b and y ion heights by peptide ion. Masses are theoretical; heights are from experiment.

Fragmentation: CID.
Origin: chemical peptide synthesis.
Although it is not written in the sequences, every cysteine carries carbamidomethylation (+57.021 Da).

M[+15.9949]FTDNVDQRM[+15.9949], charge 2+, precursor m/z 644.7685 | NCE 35
295.11 482 b2
322.15 241 y2
396.16 172 b3
450.21 672 y3
497.72 52 y8^2+
511.19 224 b4
562.25 207 b9^2+
565.24 999 y4
571.25 86 y9^2+
625.23 172 b5
664.31 241 y5
724.30 379 b6
778.35 310 y6
839.32 310 b7
893.38 448 y7
967.38 34 b8
994.43 637 y8
1123.48 121 b9
1141.49 52 y9

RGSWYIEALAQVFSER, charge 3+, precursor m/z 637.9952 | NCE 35
304.16 70 y2
383.20 30 y6^2+
391.19 450 y3
418.72 30 y7^2+
446.72 40 b7^2+
475.26 20 y8^2+
482.24 240 b8^2+
510.78 30 y9^2+
538.26 829 y4
538.78 370 b9^2+
574.30 529 b10^2+
575.30 70 y10^2+
650.30 20 b5
687.86 999 b12^2+
761.40 709 b13^2+
763.39 40 b6
765.39 250 y6
804.91 170 b14^2+
806.41 40 y13^2+
836.43 210 y7
849.93 20 y14^2+
869.43 80 b15^2+
892.43 60 b7
949.51 40 y8
963.47 150 b8
1020.55 10 y9
1076.55 50 b9
1147.59 40 b10
1275.65 10 b11

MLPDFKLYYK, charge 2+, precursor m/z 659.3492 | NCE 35
245.13 20 b2
431.25 10 y6^2+
473.24 10 y3
537.29 999 y8^2+
586.32 30 y4
593.83 30 y9^2+
714.42 10 y5
861.49 40 y6
976.51 10 y7
1073.57 210 y8
1171.59 10 b9

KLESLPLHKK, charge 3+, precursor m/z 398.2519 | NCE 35
147.11 48 y1
206.64 36 y3^2+
229.63 48 b4^2+
242.19 24 b2
263.18 24 y4^2+
275.21 24 y2
311.71 523 y5^2+
334.70 59 b6^2+
371.23 24 b3
412.27 262 y3
458.26 143 b4
459.77 59 b8^2+
476.28 297 y8^2+
523.82 416 b9^2+
525.35 155 y4
532.83 999 y9^2+
571.34 285 b5
622.40 274 y5
781.48 24 b7
822.52 24 y7
918.54 24 b8

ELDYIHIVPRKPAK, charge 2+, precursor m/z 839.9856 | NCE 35
315.20 80 y3
358.16 30 b3
443.30 30 y4
521.22 90 b4
523.34 160 y9^2+
579.88 70 y10^2+
599.40 50 y5
634.31 70 b5
661.41 450 y11^2+
682.89 190 b11^2+
696.45 999 y6
718.92 60 y12^2+
731.41 30 b12^2+
766.93 320 b13^2+
771.37 320 b6
795.52 859 y7
884.45 829 b7
908.60 340 y8
983.52 579 b8
1045.66 569 y9
1080.57 20 b9
1158.75 70 y10
1236.67 30 b10
1364.77 110 b11

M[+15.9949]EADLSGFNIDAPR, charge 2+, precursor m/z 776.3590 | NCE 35
272.17 260 y2
277.09 110 b2
343.21 350 y3
348.12 120 b3
445.23 20 y8^2+
458.24 430 y4
463.15 240 b4
571.32 210 y5
576.23 270 b5
602.80 20 y11^2+
663.27 260 b6
685.36 470 y6
702.84 40 y13^2+
720.29 140 b7
832.43 200 y7
867.36 190 b8
889.45 789 y8
976.48 999 y9
981.40 110 b9
1089.57 280 y10
1094.48 290 b10
1204.60 290 y11
1209.51 290 b11
1275.63 180 y12
1280.55 240 b12
1377.60 10 b13
1404.68 20 y13

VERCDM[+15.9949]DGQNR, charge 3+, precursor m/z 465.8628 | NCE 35
175.12 31 y1
229.12 165 b2
289.16 113 y2
295.14 41 y5^2+
330.64 124 b5^2+
368.66 134 y6^2+
385.22 62 b3
404.16 299 b6^2+
417.22 185 y3
426.17 41 y7^2+
474.24 360 y4
490.18 82 b8^2+
506.18 51 y8^2+
545.25 62 b4
554.21 62 b9^2+
584.24 999 y9^2+
589.27 494 y5
611.23 41 b10^2+
648.76 608 y10^2+
660.28 124 b5
736.30 62 y6
807.31 31 b6

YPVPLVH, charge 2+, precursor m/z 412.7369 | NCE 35
156.08 260 y1
233.14 230 y4^2+
255.15 30 y2
261.12 320 b2
282.68 160 y5^2+
331.21 919 y6^2+
360.19 390 b3
368.23 40 y3
465.28 999 y4
564.35 519 y5
570.33 30 b5
661.40 190 y6
669.40 210 b6

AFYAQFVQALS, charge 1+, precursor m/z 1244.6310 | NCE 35
664.37 20 y6
728.34 40 b6
792.43 10 y7
827.41 120 b7
955.47 80 b8
1026.50 380 b9
1139.59 999 b10